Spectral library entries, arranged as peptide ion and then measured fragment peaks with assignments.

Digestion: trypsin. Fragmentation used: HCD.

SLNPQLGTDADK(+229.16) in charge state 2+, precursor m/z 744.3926
115.086;23
167.080;3
173.127;43 = a2
173.148;2
176.158;3
184.107;3 = NP-CO internal
195.075;6
197.127;3
198.122;20 = PQ-CO internal
201.122;19 = b2
212.102;3 = NP internal
214.154;5 = QL-CO internal
226.117;82 = PQ internal
228.133;3 = LN internal
229.128;3
230.169;45 = cleaved tag
242.148;4 = QL internal
273.211;4
281.123;2
305.123;3
306.106;10
308.159;3
315.164;11 = b3
323.133;8
330.268;3
339.201;13 = PQL internal
340.159;12 = NPQ internal
345.195;40
351.128;2
353.179;2
376.273;65 = y1
396.222;3 = PQLG internal
409.214;3 = y6-H2O++
436.217;2
464.211;4
491.299;22 = y2
503.278;10
504.281;16
520.779;3
523.247;6 = b5-NH3
529.784;4 = y8-H2O++
531.273;7
532.276;20
562.336;53 = y3
569.795;4
578.310;2 = y9-H2O++
578.802;4 = y9-NH3++
587.315;5 = y9++
629.328;6
629.412;3
646.355;3
672.370;11
677.361;30 = y4
760.398;3 = y5-H2O
778.408;23 = y5
817.418;14 = y6-H2O
834.427;2
835.429;100 = y6
930.502;9 = y7-H2O
948.512;62 = y7
1059.543;13 = y8-NH3
1076.569;5 = y8
1155.615;3 = y9-H2O
1173.621;13 = y9
Certainty: very strong

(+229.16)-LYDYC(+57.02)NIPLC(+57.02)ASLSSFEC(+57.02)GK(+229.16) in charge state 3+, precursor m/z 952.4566
110.070;9
120.080;24 = imm(F)
133.042;30 = imm(C(cam))
136.075;36 = imm(Y)
159.090;13
169.132;8
183.148;37 = IP-CO internal
211.143;28 = IP internal
230.169;98 = cleaved tag
232.074;10 = C(+57.02)A internal
248.179;9
263.138;6
275.079;10 = C(+57.02)N internal
280.164;21
301.095;18 = C(+57.02)AS-H2O internal
315.258;9 = a1
319.105;11 = C(+57.02)AS internal
343.178;11
343.252;20 = b1
351.201;9
371.172;30 = PLC(+57.02) internal
376.273;47 = y1
433.294;40 = y2
442.209;10 = PLC(+57.02)A internal
506.313;17 = b2
511.230;8
523.342;6
541.387;6
562.350;9
585.346;17
585.847;18
593.322;48 = y3
617.363;6
621.340;79 = b3
633.390;8
658.461;9
670.898;6
704.356;9 = y4-H2O
722.365;42 = y4
762.427;7
762.936;10
763.438;16
784.401;39 = b4
853.422;18
869.429;22 = y5
875.513;8
904.529;9
916.435;13 = a5
938.461;7 = y6-H2O
944.430;29 = b5
956.462;29 = y6
967.464;6
968.463;7
1030.478;29 = a6
1043.495;40 = y7
1058.473;100 = b6
1071.632;14
1143.560;26 = a7
1156.577;10 = y8
1171.556;53 = b7
1243.615;12 = y9
1382.684;9
1684.810;6 = y13
1685.817;7 = y13 isotope
Certainty: very strong

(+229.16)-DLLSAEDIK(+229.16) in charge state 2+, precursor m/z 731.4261
110.070;19
120.080;5
173.148;7
175.118;10
175.155;4
176.158;7
186.152;6
188.158;9
229.165;4
230.169;100 = cleaved tag
248.179;6
273.211;14
345.195;84 = b1
358.227;8
376.273;55 = y1
418.726;4
419.228;5
430.283;31 = a2
454.244;4
457.295;7
458.277;58 = b2
489.356;65 = y2
529.315;8
543.366;10 = a3
557.364;4
564.334;12
571.361;40 = b3
604.382;18 = y3
640.382;6 = b4-H2O
658.354;9
658.392;24 = b4
672.390;12
677.418;8
701.434;5 = a5
703.400;6
711.417;5 = b5-H2O
722.420;6 = precursor-H2O++
729.428;15 = b5
733.425;13 = y4
758.419;4
786.413;15
804.460;13 = y5
830.476;5 = a6
833.341;6
858.470;17 = b6
891.491;34 = y6
899.496;7
934.515;4
955.483;5 = b7-H2O
956.517;8
973.496;70 = b7
1004.574;16 = y7
1005.553;7
1086.576;12 = b8
1087.560;4
1104.590;4
1117.657;15 = y8
1118.642;4
1232.686;9
1286.705;5
1303.722;12
1304.719;36
1306.729;25
1308.708;5
Certainty: very strong